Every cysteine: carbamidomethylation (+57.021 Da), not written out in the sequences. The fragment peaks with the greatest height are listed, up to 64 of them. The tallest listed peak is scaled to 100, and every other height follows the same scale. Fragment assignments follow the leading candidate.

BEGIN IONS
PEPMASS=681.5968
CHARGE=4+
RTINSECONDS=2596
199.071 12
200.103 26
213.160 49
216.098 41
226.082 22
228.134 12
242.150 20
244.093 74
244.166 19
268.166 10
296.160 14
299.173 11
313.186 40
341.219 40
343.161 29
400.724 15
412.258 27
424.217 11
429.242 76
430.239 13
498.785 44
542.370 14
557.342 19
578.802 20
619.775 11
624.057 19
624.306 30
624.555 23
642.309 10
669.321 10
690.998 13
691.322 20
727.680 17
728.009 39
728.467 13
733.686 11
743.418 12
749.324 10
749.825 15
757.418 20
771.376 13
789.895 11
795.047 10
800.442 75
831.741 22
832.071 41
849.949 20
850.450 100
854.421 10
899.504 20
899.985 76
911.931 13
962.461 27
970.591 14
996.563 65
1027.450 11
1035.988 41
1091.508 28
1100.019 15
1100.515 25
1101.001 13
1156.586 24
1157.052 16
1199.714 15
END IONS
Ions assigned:
m/z 429.242: y4
m/z 557.342: y5 +K
m/z 743.418: y6 +W
m/z 800.442: y7 +G
m/z 400.724: y7 2+
m/z 899.504: y8 +V
m/z 996.563: y9 +P
m/z 498.785: y9 2+
m/z 1156.586: y10 +C
m/z 578.802: y10 2+
m/z 789.895: y14 2+
m/z 854.421: y15 2+ +E
m/z 911.931: y16 2+ +D
m/z 1035.988: y18 2+ +FT
m/z 690.998: y18 3+
m/z 1100.019: y19 2+ +Q
m/z 733.686: y19 3+
m/z 771.376: y20 3+ +I
m/z 795.047: y21 3+ +A
m/z 213.160: b2 +LV
m/z 341.219: b3 +Q
m/z 412.258: b4 +A
m/z 962.461: b17 2+
m/z 1091.508: y19-NH3 2+
m/z 200.103: internal-QA
m/z 228.134: internal-VQ
m/z 242.150: internal-IQ
m/z 299.173: internal-VQA
m/z 313.186: internal-QAI
m/z 1100.515: y19 2+ 13C
First choice: LVQAIQFTDEHGEVCPVGWKPGQK, secure
PTMs: only the fixed ones
Calculated monoisotopic mass: 2722.3537 Da
Error: +1.6 ppm
Intensity explained: 50%
Cleavages seen: 15 of 23
From protein: thioredoxin-dependent peroxiredoxin (PSYICH_LOCUS10592, A0A9P0D3R7)
Residues: 156-179
Protein's organism: Psylliodes chrysocephalus
Neutral mass: 2722.358 Da
Residues the ladder does not order: L1-V2, F7-T8, H11-V14, P21-K24
Apparently also in the isolation window: NEVGEDQADIEISVLGKPK (3+), giving b2 244.093, y2 244.166, b3 343.161, y5 542.370, y7 728.467, y9 970.591

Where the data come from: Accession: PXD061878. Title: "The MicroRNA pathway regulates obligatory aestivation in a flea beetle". The sample was prepared from Psylliodes chrysocephalus. Recorded for this sample: material: whole body, adult females (pool of 4). Proteolysis was carried out with trypsin. Spectra were recorded on Q Exactive using HCD fragmentation.